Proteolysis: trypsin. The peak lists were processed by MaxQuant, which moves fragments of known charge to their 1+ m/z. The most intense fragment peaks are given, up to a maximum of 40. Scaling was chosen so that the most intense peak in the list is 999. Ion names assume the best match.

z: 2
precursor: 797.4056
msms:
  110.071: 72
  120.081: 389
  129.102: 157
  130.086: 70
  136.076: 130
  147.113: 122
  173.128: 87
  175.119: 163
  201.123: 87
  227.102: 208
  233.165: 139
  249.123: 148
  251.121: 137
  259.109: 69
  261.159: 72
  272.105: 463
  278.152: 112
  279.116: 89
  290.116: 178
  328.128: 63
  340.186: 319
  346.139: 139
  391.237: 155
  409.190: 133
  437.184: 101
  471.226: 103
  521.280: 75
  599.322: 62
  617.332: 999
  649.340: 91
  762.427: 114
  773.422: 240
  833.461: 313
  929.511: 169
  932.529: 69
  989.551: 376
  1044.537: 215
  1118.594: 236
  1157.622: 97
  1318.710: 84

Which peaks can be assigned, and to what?
617.332 (y5); 272.105 (b3-H2O); 120.081 (imm. F); 340.186 (internal PEL); 773.422 (y7); 1044.537 (y10); 227.102 (internal PE); 290.116 (b3); 929.511 (y9); 129.102 (y1-H2O); 391.237 (y3); 233.165 (internal FI-CO); 251.121 (internal MF-CO); 409.190 (a4); 147.113 (y1); 278.152 (y2); 471.226 (internal PELM); 437.184 (b4); 1157.622 (y11); 279.116 (internal MF); 261.159 (internal FI); 130.086 (y1-NH3); 599.322 (y5-H2O)

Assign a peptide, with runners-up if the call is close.
- ASMFIDGVGVPELMK (high)

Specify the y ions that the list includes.
y1, y2, y3, y5, y7, y9, y10 and y11.

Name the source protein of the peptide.
SFRICE_005524 (SFRICE_005524, A0A2H1VZ72, Spodoptera frugiperda), residues 558 to 572 (other genes whose proteins hold it: 1).

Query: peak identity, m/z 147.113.
The peak at m/z 147.113 belongs to y1, i.e. the last residue (K), charge 1+.

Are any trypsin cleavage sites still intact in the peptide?
Missed cleavages: none.